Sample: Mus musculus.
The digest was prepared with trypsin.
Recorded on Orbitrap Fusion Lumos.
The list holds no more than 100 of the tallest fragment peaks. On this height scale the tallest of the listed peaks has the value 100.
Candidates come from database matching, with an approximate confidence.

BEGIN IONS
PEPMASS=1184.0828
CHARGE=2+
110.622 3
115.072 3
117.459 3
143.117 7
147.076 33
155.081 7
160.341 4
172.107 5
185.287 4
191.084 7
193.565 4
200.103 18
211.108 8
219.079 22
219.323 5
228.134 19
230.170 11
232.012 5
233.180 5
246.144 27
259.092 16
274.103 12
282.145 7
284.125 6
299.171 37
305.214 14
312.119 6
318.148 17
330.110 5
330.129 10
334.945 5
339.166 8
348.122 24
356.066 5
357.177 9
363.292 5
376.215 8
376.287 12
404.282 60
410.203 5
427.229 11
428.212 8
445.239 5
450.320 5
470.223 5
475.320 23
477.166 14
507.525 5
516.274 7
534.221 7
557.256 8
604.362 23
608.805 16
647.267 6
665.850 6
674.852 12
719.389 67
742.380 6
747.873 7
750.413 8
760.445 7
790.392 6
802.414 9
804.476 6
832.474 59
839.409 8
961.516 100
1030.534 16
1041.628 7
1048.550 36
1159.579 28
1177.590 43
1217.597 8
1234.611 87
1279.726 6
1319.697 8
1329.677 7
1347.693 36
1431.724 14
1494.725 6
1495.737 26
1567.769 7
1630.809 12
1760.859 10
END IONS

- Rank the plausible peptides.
  (tmtpro)-VAEDLESEGLM(ox)AEEVQAVQ
Posterior probability: 99%

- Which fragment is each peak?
  147.076: y1, 246.144: y2, 445.239: y4, 404.282: b1, 475.320: b2, 604.362: b3, 719.389: b4, 832.474: b5, 961.516: b6, 1048.550: b7, 1177.590: b8, 1234.611: b9, 1347.693: b10, 1494.725: b11, 228.134: y2-H2O, 299.171: y3-H2O, 427.229: y4-H2O, 428.212: y4-NH3, 1030.534: b7-H2O, 1159.579: b8-H2O, 1329.677: b10-H2O, 1630.809: b13-CH4SO, 376.287: a1, 804.476: a5, 1319.697: a10, 172.107: internal QA-CO, 191.084: internal M(ox)A-CO, 200.103: internal QA, 219.079: internal M(ox)A, 259.092: internal EE, 274.103: internal SEG, 312.119: internal AEE-H2O, 318.148: internal GLM(ox), 330.110: internal M(ox)AE-H2O, 330.129: internal AEE, 339.166: internal EVQ-H2O, 348.122: internal M(ox)AE, 357.177: internal EVQ, 477.166: internal M(ox)AEE, 305.214: intact tag

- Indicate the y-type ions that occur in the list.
  y1, y2 and y4.

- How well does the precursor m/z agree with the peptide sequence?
  By calculation the m/z is 1184.0815, which means an error of +1.1 ppm.